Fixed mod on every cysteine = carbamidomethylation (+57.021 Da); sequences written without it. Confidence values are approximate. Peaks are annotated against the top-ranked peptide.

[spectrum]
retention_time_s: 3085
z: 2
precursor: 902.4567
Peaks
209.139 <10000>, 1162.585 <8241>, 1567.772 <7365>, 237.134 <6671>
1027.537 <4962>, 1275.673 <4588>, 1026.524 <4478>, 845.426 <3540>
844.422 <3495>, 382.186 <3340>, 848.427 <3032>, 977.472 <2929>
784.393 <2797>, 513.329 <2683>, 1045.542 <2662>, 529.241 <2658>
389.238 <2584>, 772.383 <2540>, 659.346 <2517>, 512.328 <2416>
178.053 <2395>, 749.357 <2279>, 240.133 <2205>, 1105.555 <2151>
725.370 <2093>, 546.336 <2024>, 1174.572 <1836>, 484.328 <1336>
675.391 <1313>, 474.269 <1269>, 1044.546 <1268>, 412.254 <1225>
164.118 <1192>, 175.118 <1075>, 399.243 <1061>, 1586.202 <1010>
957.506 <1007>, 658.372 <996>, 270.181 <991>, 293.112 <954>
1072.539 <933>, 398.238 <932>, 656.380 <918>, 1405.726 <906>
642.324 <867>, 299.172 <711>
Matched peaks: 175.12 [y1 +R], 749.36 [y6], 848.43 [y7 +V], 977.47 [y8 +E], 1105.56 [y9 +K], 1162.59 [y10 +G], 1275.67 [y11 +I], 1567.77 [y13 +YE], 784.39 [y13^2], 237.13 [b2 +HV], 529.24 [b4 +YE], 642.32 [b5 +I], 382.19 [b3-H2O], 209.14 [a2], 293.11 [internal-YE]
Rank 1: HVYEIGKEVTLACER
Match probability: 99%
Lower-ranked matches: none in contention
Mods: only the fixed ones
Chemical formula: C78H126N22O25S
Precursor error: +0.2 ppm
Intensity explained: 50%
Bonds covered: 8 of 14
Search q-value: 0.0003

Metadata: The analysed material came from Salmo salar. Experimental condition: material: blood plasma. The proteins had been digested by trypsin. MS/MS acquired on Q Exactive.